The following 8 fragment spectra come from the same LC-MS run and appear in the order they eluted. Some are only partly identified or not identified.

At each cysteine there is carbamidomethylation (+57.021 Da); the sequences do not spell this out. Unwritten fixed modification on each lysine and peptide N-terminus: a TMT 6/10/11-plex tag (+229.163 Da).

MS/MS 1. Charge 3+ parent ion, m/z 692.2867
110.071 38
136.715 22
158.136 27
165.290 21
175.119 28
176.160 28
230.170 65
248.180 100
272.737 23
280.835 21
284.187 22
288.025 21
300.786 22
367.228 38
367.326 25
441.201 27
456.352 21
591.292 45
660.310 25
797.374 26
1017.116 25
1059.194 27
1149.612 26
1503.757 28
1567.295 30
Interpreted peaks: none made
Leading candidate: none found

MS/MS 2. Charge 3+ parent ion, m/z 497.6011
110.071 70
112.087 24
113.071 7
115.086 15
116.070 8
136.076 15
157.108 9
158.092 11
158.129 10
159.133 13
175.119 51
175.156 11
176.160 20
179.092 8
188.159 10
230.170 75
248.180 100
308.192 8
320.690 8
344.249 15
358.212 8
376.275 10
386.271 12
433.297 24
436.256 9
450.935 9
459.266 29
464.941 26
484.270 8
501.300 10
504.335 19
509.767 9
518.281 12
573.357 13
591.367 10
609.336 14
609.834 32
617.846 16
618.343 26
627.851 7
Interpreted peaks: 112.087: imm. R-NH3 | 136.076: imm. Y | 230.170: tag ion | 320.690: b(3)-NH3(2+) | 376.275: y(1) | 386.271: b(1) | 433.297: y(2) | 464.941: precursor-H3PO4(3+) | 484.270: b(2)-NH3 | 501.300: b(2) | 504.335: y(3) | 573.357: y(4)-H3PO4
Leading candidate: RDRYS[+79.9663]AGK [low]; RDRY[+79.9663]SAGK [very low]

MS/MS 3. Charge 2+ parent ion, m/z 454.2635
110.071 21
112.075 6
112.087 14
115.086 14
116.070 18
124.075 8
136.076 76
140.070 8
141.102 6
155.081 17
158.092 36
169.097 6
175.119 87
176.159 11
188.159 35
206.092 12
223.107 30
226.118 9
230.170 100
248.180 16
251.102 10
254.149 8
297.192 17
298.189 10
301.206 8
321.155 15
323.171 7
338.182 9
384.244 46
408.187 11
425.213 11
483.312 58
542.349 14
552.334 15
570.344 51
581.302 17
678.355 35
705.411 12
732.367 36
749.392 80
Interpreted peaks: none made
Leading candidate: none found

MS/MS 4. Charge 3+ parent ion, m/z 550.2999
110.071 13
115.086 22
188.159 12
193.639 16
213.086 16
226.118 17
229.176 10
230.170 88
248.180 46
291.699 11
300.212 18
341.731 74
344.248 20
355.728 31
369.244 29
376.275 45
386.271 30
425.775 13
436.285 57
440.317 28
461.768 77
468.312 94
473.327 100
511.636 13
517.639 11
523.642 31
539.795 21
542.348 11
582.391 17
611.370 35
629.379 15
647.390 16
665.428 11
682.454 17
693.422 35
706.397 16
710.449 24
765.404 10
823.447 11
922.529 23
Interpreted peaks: none made
Leading candidate: not identified

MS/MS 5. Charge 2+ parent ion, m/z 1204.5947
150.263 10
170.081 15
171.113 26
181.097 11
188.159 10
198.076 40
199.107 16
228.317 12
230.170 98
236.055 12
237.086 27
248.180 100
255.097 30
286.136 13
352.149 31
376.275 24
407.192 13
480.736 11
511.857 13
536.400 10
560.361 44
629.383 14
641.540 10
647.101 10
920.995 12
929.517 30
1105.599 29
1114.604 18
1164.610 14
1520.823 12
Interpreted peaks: none made
Leading candidate: no confident match

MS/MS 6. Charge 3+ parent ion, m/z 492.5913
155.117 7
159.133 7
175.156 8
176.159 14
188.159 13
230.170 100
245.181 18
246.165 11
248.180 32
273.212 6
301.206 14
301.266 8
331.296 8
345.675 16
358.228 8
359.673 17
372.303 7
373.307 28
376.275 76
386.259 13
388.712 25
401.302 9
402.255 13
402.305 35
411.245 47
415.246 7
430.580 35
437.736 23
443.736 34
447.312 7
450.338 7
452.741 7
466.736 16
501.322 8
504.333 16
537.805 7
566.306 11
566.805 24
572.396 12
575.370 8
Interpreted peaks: none made
Leading candidate: no peptide assigned

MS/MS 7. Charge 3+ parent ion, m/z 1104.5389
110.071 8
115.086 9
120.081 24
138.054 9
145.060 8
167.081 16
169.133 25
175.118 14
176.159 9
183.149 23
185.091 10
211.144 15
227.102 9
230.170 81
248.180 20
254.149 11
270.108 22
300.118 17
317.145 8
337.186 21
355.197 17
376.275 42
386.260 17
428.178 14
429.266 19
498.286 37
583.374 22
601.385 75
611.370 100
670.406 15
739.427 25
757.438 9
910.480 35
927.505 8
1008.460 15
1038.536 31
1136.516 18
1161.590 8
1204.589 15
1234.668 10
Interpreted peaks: none made
Leading candidate: unknown

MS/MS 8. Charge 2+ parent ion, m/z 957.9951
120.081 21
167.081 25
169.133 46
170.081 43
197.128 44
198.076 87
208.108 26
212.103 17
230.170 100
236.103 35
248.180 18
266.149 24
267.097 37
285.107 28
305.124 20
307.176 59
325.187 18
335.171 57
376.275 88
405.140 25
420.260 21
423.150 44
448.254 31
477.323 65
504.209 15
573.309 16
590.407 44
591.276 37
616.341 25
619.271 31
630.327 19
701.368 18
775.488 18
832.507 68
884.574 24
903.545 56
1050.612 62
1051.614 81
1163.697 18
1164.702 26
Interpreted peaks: none made
Leading candidate: unidentified

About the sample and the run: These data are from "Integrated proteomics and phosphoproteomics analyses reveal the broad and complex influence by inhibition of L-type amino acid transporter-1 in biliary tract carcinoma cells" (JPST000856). This one is from Homo sapiens. Experimental condition: strain: KKU-213; material: biliary tract cancer cells; extract: IMAC phosphopeptide enrichment. The sample was digested using trypsin. Data acquired on Q Exactive.